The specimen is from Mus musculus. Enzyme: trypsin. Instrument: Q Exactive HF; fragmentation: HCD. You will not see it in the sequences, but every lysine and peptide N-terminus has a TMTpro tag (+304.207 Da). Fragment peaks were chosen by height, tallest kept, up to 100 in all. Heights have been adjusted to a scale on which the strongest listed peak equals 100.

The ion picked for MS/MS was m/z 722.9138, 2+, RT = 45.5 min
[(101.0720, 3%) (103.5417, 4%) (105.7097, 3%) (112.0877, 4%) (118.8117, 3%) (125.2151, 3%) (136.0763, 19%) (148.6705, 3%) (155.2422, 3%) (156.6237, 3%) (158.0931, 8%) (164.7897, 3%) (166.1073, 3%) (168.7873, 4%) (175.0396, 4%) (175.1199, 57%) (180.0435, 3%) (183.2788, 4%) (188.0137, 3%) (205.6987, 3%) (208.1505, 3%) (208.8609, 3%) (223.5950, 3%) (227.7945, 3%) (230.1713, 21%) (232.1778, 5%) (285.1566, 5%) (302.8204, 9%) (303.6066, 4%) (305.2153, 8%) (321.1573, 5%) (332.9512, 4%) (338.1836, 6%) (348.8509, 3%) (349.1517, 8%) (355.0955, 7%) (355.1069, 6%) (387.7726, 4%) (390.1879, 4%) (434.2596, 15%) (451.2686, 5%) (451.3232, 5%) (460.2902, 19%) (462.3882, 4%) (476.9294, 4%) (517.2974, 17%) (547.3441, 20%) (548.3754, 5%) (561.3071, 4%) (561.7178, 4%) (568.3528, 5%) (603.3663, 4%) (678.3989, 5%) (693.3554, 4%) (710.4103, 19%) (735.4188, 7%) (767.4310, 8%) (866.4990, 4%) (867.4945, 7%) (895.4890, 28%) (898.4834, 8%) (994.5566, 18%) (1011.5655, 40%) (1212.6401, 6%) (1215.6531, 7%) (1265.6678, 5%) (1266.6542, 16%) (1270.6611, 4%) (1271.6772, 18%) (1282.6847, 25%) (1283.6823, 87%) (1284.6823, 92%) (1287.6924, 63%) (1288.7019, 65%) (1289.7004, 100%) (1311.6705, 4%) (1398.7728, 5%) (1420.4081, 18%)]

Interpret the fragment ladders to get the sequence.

Precursor m/z = 722.9138, charge = 2+, neutral mass = 1443.813 Da.

Reading the y ions from the C-terminus, with water plus a proton (19.018) as the start:
y1 175.1199: +156.1021 = R
y2 338.1836: +163.0637 = Y
y3 451.2686: +113.0850 = L/I
y5 678.3989: +227.1303 = a gap that fits A + R, or L/I + N, or Q + V (order open)
y6 735.4188: +57.0199 = G
y7 898.4834: +163.0646 = Y
y8 1011.5655: +113.0821 = L/I
What is left from the last y ion to MH+: 433.25 = E with the terminal +304.21

Beginning at a proton (1.007), read the b ions from the N-terminus:
b1 434.2596: +433.2523 = E with the terminal +304.21
b2 547.3441: +113.0845 = L/I
b3 710.4103: +163.0662 = Y
b4 767.4310: +57.0207 = G
b5 895.4890: +128.0580 = Q
b6 994.5566: +99.0676 = V
End of the b ladder to MH+ - H2O: 432.25 = an unassigned stretch

ELYGQVLYR is the matched peptide, and its calculated mass is 1443.805 Da. Telling L from I takes more than these masses.

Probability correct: 99%
Fragment matches: 175.1199 (y1); 338.1836 (y2); 451.2686 (y3); 678.3989 (y5); 735.4188 (y6); 898.4834 (y7); 1011.5655 (y8); 434.2596 (b1); 547.3441 (b2); 710.4103 (b3); 767.4310 (b4); 895.4890 (b5); 994.5566 (b6); 158.0931 (y1-NH3); 321.1573 (y2-NH3); 867.4945 (a5); 285.1566 (int(GQV)); 349.1517 (int(YGQ)); 101.0720 (Q immonium); 112.0877 (R-NH3 immonium); 136.0763 (Y immonium); 305.2153 (tag ion)